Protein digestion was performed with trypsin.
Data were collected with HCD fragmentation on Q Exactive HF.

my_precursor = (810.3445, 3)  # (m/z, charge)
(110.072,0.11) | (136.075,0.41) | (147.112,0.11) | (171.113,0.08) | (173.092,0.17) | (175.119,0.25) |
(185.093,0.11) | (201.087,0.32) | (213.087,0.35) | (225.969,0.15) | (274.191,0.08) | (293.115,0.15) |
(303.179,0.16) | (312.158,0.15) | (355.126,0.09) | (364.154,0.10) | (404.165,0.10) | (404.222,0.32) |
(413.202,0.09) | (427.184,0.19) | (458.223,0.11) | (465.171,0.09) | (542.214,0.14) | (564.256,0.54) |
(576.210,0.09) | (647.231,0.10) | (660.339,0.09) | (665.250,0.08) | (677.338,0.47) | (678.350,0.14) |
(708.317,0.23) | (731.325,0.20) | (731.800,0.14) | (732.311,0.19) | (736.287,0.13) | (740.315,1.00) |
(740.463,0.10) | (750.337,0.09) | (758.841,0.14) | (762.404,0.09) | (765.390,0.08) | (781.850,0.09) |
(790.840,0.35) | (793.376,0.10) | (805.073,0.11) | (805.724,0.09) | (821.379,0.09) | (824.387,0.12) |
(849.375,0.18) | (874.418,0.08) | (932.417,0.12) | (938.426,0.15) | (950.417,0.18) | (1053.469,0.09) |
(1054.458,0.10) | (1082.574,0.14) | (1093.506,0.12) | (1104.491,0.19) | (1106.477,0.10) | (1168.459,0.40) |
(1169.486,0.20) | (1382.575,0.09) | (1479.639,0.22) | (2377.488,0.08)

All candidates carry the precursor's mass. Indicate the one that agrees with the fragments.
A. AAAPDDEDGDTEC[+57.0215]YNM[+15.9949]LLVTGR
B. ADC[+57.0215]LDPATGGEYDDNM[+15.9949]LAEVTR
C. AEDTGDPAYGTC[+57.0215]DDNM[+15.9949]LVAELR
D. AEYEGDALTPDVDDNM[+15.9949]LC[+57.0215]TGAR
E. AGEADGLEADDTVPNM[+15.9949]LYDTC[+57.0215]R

D, peptide AEYEGDALTPDVDDNM[+15.9949]LC[+57.0215]TGAR. Series b and y, matched ions: 2 for A, 1 for B, 2 for C, 18 for D and 1 for E.

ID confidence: near certain
Peaks accounted for:
  175.12 y1
  303.18 y3
  404.22 y4
  564.26 y5
  677.34 y6
  824.39 y7
  938.43 y8
  1053.47 y9
  1168.46 y10
  1382.58 y12
  1479.64 y13
  740.32 y13^2+
  790.84 y14^2+
  201.09 b2
  364.15 b3
  665.25 b6
  736.29 b7
  849.38 b8
  950.42 b9
  874.42 y8-CH4SO
  708.32 y13-CH4SO^2+
  731.33 y13-H2O^2+
  731.80 y13-NH3^2+
  758.84 y14-CH4SO^2+
  781.85 y14-H2O^2+
  1106.48 y20-NH3^2+
  647.23 b6-H2O
  932.42 b9-H2O
  173.09 a2
  185.09 int(PD-CO)
  213.09 int(PD)
  293.12 int(EY)
  312.16 int(PDV)
  413.20 int(TPDV)
  427.18 int(PDVD)
  542.21 int(PDVDD)
  136.08 immonium Y